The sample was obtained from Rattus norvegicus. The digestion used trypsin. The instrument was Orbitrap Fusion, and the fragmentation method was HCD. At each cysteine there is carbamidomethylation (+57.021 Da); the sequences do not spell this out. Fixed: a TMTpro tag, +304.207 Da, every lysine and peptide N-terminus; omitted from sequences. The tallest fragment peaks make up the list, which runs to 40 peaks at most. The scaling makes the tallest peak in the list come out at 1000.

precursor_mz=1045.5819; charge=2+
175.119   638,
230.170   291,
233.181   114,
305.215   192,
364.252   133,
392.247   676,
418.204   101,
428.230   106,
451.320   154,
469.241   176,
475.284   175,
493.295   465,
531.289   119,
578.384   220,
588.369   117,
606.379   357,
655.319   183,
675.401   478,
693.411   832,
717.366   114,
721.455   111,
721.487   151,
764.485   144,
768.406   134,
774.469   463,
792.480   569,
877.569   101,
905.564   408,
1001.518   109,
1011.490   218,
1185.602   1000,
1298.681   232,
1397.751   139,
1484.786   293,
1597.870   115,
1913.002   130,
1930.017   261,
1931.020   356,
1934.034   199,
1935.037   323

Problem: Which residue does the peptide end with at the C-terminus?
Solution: Arginine, i.e. R.

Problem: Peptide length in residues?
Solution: The peptide is 16 residues long.

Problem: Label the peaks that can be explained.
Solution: {"175.119": "y1+", "305.215": "tag ion", "364.252": "a1+", "392.247": "b1+", "418.204": "y3+", "428.230": "int QWI", "469.241": "int PSGVQ", "475.284": "b2-H2O+", "493.295": "b2+", "531.289": "y4+", "578.384": "a3+", "588.369": "b3-H2O+", "606.379": "b3+", "655.319": "int PSGVQW", "675.401": "b4-H2O+", "693.411": "b4+", "717.366": "y5+", "764.485": "a5+", "774.469": "b5-H2O+", "792.480": "b5+", "877.569": "a6+", "905.564": "b6+", "1001.518": "y8+", "1185.602": "y10+", "1298.681": "y11+", "1397.751": "y12+", "1484.786": "y13+", "1597.870": "y14+"}

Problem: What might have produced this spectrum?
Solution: STLSVIPSGVQWIQDR (very strong)

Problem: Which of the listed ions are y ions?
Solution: y1, y3, y4, y5, y8, y10, y11, y12, y13 and y14.

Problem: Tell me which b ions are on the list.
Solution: b1, b2, b3, b4, b5 and b6.

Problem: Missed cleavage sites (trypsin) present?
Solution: No, none.

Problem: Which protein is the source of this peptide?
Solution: Sulfide:quinone oxidoreductase, mitochondrial (Sqor, A0A9K3Y7D1), residues 102 to 117 (other genes whose proteins hold it: 1).